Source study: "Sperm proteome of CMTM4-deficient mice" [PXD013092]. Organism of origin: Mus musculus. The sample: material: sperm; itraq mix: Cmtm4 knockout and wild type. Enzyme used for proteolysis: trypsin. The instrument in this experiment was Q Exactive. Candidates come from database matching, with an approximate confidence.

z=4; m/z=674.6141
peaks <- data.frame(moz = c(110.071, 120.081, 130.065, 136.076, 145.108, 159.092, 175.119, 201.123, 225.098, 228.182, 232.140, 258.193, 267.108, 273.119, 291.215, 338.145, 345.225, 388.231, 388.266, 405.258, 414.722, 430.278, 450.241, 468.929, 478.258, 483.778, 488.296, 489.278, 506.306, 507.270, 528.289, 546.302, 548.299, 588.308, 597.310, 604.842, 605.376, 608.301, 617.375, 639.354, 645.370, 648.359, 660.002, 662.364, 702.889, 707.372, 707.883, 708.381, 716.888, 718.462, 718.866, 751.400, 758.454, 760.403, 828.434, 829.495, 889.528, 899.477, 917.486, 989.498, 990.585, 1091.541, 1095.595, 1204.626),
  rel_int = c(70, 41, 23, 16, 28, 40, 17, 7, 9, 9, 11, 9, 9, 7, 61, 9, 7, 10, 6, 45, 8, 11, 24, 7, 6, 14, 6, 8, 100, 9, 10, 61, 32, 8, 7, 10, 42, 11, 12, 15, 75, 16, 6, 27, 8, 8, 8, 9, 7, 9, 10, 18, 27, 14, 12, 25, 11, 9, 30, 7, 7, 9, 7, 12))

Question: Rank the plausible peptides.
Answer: [+144.1021]-SLSNVIAHEISHSWTGNLVTNK[+144.1021]
Reliability: high, 99%

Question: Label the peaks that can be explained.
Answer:
110.07 Imm-H
145.11 intact tag
159.09 Imm-W
201.12 internal-LS
225.10 internal-SH
232.14 b1
267.11 internal-HE
273.12 internal-TGN
291.22 y1
338.15 internal-AHE
345.23 b2
388.23 y2-NH3
405.26 y2
478.26 b12+++
483.78 b8++
488.30 y3-H2O
489.28 y3-NH3
506.31 y3
507.27 b13+++
528.29 b4-H2O
546.30 b4
548.30 b9++
604.84 b10++
605.38 y4
617.38 a5
639.35 b11-H2O++
645.37 b5
648.36 b11++
660.00 b17+++
707.88 b12-H2O++
708.38 b12-NH3++
716.89 b12++
718.46 y5
751.40 b13-H2O++
758.45 b6
760.40 b13++
829.50 b7
889.53 y7
989.50 b17++
1095.60 b9

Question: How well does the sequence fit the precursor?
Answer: The calculated value is m/z 674.6156, and the resulting error is -2.2 ppm.

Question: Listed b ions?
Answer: b1, b2, b4, b5, b6, b7, b8, b9, b10, b11, b12, b13 and b17.

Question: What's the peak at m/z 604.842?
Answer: The peak at m/z 604.842 is assigned to b10++, which represents the first 10 residues (SLSNVIAHEI), charge 2+.